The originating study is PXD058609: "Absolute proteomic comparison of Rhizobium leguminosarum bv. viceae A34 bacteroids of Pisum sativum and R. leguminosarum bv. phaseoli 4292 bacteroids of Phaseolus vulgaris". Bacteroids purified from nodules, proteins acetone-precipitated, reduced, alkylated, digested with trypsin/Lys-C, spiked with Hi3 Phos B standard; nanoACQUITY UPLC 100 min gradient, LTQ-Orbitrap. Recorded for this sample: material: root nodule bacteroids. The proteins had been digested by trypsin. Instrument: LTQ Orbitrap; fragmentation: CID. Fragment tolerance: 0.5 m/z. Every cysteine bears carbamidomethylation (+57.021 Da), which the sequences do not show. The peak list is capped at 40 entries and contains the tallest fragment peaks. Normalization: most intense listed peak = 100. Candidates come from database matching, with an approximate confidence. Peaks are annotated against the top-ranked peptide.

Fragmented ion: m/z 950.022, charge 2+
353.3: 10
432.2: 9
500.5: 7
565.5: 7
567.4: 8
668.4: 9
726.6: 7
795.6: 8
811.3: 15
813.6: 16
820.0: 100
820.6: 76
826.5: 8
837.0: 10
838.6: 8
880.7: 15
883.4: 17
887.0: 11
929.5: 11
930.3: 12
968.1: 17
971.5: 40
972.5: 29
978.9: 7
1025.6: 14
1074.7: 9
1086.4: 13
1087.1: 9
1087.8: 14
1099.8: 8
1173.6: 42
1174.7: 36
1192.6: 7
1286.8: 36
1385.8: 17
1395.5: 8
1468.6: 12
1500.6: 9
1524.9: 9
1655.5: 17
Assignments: 432.2 [y4], 971.5 [y9], 1086.4 [y10 +D], 1173.6 [y11 +S], 1286.8 [y12 +I], 1385.8 [y13 +V], 820.0 [y16++ +PGV], 726.6 [b7], 813.6 [b8 +S], 1025.6 [b10 +DP], 1524.9 [b15], 795.6 [b8-H2O], 972.5 [y9 iso1], 1174.7 [y11 iso1]
Best candidate: FLPGVVISDPELTVGMPK (0.99)
Elemental formula: C88H143N19O25S | Theoretical neutral mass: 1898.0223 Da | Bond coverage: 9 of 17 | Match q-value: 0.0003 | Observed mass: 1898.029 Da